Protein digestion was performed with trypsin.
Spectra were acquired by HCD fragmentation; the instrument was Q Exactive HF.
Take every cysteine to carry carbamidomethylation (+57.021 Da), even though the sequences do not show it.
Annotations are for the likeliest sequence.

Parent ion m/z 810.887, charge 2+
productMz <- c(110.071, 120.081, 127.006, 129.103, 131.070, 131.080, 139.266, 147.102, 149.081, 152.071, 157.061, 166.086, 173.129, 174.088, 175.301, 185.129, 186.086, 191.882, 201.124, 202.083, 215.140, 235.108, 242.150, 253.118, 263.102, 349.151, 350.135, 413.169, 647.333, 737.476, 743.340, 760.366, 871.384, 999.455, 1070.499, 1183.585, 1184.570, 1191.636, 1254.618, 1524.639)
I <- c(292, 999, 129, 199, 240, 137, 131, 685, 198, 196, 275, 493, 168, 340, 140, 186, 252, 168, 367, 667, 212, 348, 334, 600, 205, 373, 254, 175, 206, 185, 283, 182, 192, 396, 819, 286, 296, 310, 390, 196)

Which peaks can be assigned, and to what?
y1 +F (166.09) | y2 +S (253.12) | b2 +LS (201.12) | b6 (743.34) | b7 +Q (871.38) | b8 +Q (999.46) | b9 +A (1070.50) | b10 +L (1183.59) | b11 +A (1254.62) | y2-H2O (235.11) | y3-H2O (349.15) | y3-NH3 (350.14) | a2 (173.13) | internal-NS-CO (174.09) | internal-AL (185.13) | internal-AN (186.09) | internal-NS (202.08) | imm(H) (110.07) | imm(F) (120.08)

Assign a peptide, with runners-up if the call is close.
LSFEEHQQALANSF
Confidence: firm, 99%

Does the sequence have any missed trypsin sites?
No missed cleavages.